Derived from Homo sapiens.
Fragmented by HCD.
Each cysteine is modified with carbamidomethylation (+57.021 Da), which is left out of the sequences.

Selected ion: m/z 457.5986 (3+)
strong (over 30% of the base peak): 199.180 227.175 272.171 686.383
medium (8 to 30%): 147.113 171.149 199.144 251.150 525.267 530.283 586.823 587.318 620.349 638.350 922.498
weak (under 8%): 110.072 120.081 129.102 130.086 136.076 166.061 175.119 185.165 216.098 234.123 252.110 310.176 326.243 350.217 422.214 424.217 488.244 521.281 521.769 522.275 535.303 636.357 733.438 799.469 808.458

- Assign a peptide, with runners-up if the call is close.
  VVIHNGIITNYK
Confidence: high

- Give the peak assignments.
  imm. H (110.072), y1-H2O (129.102), y1-NH3 (130.086), imm. Y (136.076), y1 (147.113), a2 (171.149), b2 (199.144), y2 (310.176), int(VIH) (350.217), int(IHNG) (422.214), y3 (424.217), y9-H2O 2+ (521.281), y9-NH3 2+ (521.769), y9-NH3 2+ isotope (522.275), y4 (525.267), y9 2+ (530.283), y10 2+ (586.823), b6 (620.349), y11 2+ (636.357), y5 (638.350), b7 (733.438), y7 (808.458), y8 (922.498)

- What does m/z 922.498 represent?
  Ion: y8. m/z: 922.498. Corresponds to the last 8 residues (NGIITNYK), charge 1+.

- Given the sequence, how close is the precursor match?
  By calculation the m/z is 457.5979, which means an error of +1.6 ppm.

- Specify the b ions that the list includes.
  b2, b6 and b7.